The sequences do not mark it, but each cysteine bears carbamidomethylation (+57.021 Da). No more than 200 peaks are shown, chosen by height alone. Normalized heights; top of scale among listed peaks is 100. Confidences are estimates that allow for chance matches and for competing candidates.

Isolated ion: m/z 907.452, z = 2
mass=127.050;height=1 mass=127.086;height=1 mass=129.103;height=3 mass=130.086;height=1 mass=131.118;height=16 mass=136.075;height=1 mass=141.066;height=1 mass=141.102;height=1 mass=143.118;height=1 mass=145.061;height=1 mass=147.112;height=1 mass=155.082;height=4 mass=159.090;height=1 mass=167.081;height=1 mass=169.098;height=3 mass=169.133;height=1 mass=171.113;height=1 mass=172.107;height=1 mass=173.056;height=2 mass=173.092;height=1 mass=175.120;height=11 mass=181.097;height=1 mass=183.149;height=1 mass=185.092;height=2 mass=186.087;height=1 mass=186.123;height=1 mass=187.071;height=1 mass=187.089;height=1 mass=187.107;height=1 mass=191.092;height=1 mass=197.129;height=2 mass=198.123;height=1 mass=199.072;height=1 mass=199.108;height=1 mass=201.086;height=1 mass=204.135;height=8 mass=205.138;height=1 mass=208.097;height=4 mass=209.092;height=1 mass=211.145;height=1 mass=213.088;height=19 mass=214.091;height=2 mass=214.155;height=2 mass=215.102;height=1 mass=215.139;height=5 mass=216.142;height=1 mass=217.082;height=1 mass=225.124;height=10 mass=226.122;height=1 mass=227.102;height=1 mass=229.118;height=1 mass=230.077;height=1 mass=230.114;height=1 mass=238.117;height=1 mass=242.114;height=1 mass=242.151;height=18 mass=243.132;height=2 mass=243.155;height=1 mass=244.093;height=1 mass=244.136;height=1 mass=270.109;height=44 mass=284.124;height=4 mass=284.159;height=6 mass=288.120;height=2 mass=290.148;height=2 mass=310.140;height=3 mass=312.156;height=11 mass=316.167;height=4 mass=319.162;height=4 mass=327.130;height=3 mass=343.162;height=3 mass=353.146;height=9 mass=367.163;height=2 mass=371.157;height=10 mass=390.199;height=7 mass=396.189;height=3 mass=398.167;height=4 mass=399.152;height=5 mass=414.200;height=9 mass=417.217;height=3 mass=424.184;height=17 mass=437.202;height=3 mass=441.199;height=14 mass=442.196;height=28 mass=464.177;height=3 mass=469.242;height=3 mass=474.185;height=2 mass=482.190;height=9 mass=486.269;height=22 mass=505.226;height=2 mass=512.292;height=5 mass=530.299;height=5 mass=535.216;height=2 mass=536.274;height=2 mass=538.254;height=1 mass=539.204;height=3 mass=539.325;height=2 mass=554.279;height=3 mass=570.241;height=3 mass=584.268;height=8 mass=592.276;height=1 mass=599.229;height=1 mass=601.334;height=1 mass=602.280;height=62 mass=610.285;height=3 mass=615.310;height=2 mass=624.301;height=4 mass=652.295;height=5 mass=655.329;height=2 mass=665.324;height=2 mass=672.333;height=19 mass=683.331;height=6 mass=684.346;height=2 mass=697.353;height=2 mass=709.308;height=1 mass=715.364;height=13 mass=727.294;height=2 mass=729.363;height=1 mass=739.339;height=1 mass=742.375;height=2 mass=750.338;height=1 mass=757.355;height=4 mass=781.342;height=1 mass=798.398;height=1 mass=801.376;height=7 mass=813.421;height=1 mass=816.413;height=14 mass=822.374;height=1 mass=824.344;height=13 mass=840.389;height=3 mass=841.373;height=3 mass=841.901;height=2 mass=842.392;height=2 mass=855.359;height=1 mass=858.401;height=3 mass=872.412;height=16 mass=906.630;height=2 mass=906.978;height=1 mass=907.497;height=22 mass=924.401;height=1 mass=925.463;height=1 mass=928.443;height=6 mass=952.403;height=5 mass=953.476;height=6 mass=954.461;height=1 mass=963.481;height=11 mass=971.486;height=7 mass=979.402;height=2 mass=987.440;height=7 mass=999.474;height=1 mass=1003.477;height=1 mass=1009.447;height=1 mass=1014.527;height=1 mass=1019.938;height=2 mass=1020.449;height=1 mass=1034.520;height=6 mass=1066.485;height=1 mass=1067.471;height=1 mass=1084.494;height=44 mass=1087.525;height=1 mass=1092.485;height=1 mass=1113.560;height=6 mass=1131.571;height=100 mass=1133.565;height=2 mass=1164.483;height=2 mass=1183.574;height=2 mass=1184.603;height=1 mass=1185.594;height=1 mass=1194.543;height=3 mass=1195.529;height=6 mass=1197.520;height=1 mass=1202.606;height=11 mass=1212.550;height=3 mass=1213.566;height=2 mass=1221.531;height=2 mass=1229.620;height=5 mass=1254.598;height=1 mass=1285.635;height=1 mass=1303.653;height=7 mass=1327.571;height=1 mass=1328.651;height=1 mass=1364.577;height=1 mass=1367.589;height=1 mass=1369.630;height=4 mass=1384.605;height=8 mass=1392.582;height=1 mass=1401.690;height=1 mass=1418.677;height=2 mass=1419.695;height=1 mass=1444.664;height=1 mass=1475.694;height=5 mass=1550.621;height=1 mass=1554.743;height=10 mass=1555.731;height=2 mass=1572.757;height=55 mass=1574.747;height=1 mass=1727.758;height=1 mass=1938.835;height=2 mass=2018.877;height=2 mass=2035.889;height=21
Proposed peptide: LQPGDTAPAFTLPDADGK
Confidence: 0.99
Monoisotopic mass: 1812.8894 Da
Explained intensity: 52%
Bonds covered: 16 of 17
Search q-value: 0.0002
Species: Streptomyces rimosus
Measured neutral mass: 1812.889 Da
Residues the ladder does not order: L1-Q2
Peaks accounted for:
internal PG-CO: 127.086
y1-H2O+: 129.103
y1-NH3+: 130.086
internal AP-CO: 141.102
internal GD-CO: 145.061
y1+: 147.112
internal PG: 155.082
internal AP: 169.098
internal GD: 173.056
internal TA: 173.092
internal LP-CO: 183.149
internal PD-CO: 185.092
y2-H2O+: 186.123
internal DA: 187.071
y2-NH3+: 187.107
internal TL-H2O: 197.129
internal DT-H2O: 199.072
y2+: 204.135
y2+ isotope: 205.138
internal LP: 211.145
internal PD: 213.088
internal PD isotope: 214.091
a2+: 214.155
internal TL: 215.139
internal TL isotope: 216.142
internal DT: 217.082
b2-NH3+: 225.124
b2+: 242.151
b2+ isotope: 243.155
internal ADG: 244.093
internal PGD: 270.109
internal PDA: 284.124
internal DTA: 288.120
internal PAF: 316.167
y3+: 319.162
internal PGDT: 371.157
y4+: 390.199
internal QPGD: 398.167
internal PDAD: 399.152
internal PAFT: 417.217
internal PGDTA: 442.196
y5+: 505.226
internal PAFTL: 530.299
y6-H2O+: 584.268
y6+: 602.280
b7-H2O+: 665.324
y7-H2O+: 697.353
y7+: 715.364
y8-H2O+: 798.398
y8+: 816.413
y17-H2O++: 841.901
y17-NH3++: 842.392
y9+: 963.481
y10+: 1034.520
y11-H2O+: 1113.560
y11+: 1131.571
y12-H2O+: 1184.603
y12+: 1202.606
y13-H2O+: 1285.635
y13+: 1303.653
y14+: 1418.677
y15+: 1475.694
y16-H2O+: 1554.743
y16+: 1572.757

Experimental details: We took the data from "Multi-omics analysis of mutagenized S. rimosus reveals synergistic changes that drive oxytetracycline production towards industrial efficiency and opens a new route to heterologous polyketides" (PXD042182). Source organism: Streptomyces rimosus subsp. rimosus. The sample: material: cells. Protease for the digest: trypsin. The instrument was Q Exactive HF. Fragments with a clear isotope pattern were recalculated as singly charged ions.